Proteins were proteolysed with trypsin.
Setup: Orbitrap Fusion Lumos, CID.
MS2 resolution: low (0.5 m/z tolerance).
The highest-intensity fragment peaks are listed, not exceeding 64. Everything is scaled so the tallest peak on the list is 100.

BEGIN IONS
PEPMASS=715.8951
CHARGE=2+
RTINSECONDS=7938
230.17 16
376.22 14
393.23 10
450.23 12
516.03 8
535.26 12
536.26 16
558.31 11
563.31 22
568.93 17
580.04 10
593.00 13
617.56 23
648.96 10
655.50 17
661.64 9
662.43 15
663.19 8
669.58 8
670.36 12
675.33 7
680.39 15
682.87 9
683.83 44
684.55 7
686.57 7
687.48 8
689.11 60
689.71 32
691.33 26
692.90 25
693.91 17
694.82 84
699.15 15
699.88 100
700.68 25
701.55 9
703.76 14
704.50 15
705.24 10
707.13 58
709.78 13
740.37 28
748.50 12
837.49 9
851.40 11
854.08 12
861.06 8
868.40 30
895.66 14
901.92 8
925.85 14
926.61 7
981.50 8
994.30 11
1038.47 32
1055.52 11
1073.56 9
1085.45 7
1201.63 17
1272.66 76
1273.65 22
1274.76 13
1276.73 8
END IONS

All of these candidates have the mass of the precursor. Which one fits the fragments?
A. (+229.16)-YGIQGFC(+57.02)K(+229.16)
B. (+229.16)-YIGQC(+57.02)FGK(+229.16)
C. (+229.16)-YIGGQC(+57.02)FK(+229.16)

A
Matching b and y ions: 14 for A, 11 for B and 9 for C.

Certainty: 0.99
Assignments: y1 (376.22) | y2 (536.26) | y4 (740.37) | y5 (868.40) | y6 (981.50) | y7 (1038.47) | b1 (393.23) | b2 (450.23) | b3 (563.31) | b4 (691.33) | b5 (748.50) | b7 (1055.52) | y5-NH3 (851.40) | a3 (535.26) | precursor-H2O²⁺ (707.13)